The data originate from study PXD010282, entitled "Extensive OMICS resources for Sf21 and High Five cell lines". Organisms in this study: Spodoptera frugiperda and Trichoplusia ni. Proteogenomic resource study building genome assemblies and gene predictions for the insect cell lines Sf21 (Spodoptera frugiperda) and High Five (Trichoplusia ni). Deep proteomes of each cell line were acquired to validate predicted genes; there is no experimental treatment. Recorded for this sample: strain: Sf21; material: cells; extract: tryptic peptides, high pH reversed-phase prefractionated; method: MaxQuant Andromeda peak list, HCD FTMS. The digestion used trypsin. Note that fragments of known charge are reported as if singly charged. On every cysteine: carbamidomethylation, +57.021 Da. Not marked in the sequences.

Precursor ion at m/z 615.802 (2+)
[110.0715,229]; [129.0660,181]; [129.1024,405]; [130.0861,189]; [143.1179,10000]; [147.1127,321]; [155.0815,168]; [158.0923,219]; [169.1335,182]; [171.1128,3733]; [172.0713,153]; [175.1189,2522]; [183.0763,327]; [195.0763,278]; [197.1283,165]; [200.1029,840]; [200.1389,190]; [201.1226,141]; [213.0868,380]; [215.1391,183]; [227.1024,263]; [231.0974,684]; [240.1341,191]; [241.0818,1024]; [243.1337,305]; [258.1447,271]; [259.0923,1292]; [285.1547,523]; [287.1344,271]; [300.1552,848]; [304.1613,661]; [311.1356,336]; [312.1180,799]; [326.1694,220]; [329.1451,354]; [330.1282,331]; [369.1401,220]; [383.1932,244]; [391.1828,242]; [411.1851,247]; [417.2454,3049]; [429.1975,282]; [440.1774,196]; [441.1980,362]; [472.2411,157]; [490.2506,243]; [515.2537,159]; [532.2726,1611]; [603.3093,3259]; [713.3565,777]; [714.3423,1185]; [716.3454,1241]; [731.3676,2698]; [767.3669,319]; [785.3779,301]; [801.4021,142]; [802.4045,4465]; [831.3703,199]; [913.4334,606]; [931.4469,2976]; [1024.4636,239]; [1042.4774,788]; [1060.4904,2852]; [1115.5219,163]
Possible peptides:
1) GIEEAQADLER (0.65)
2) GIEEAQADIER (0.35)
Measured neutral mass: 1229.589 Da
Fragment annotation, taking the likeliest candidate:
ion	m/z
y1	175.1189
y2	304.1613
y3	417.2454
y4	532.2726
y5	603.3093
y6	731.3676
y7	802.4045
y8	931.4469
y9	1060.4904
b2	171.1128
b3	300.1552
b4	429.1975
y1-NH3	158.0923
y2-NH3	287.1344
y6-H2O	713.3565
y6-NH3	714.3423
y7-NH3	785.3779
y8-H2O	913.4334
y9-H2O	1042.4774
b4-H2O	411.1851
a2	143.1179
int(AQ)	200.1029
int(IE-CO)	215.1391
int(EE-CO)	231.0974
int(EE-H2O)	241.0818
int(IE)	243.1337
int(EE)	259.0923
int(EAQ-H2O)	311.1356
int(EEA-H2O)	312.1180
int(EAQ)	329.1451
int(EEA)	330.1282